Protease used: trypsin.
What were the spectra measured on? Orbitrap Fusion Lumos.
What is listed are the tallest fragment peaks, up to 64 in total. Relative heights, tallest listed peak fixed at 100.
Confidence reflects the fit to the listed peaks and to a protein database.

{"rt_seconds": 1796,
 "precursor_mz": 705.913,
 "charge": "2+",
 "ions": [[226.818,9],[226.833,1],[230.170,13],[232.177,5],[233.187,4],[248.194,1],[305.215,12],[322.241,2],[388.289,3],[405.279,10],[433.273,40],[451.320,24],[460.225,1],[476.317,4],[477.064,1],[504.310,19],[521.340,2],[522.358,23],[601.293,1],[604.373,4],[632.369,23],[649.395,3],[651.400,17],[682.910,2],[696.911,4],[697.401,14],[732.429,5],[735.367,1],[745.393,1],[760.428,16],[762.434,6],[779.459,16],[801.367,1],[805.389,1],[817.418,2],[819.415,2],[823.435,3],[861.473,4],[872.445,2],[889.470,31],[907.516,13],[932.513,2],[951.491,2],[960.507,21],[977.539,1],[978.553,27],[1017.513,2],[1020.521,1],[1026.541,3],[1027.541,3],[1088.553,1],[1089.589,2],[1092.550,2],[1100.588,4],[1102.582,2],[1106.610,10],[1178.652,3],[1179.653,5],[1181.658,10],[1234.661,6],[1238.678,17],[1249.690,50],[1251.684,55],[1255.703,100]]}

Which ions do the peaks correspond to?
y1 +K(tmtpro): 451.320
y2 +A: 522.358
y3 +E: 651.400
y4 +Q: 779.459
y5 +Q: 907.516
y6 +A: 978.553
b1 +(tmtpro)-Q: 433.273
b2 +A: 504.310
b3 +Q: 632.369
b4 +Q: 760.428
b5 +E: 889.470
b6 +A: 960.507
y4-NH3: 762.434
b5-NH3: 872.445
a1: 405.279
a2: 476.317
a3: 604.373
a4: 732.429
a5: 861.473
a6: 932.513
parent-H2O 2+: 696.911
parent-NH3 2+: 697.401
tag ion: 305.215

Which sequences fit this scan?
(tmtpro)-QAQQEAK(tmtpro)
Probability correct: 0.99

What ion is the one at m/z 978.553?
Ion: y6. m/z: 978.553. Corresponds to the last 6 residues (AQQEAK), charge 1+.

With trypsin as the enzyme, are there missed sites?
Count: 0.

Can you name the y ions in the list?
y1, y2, y3, y4, y5 and y6.

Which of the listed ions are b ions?
b1, b2, b3, b4, b5 and b6.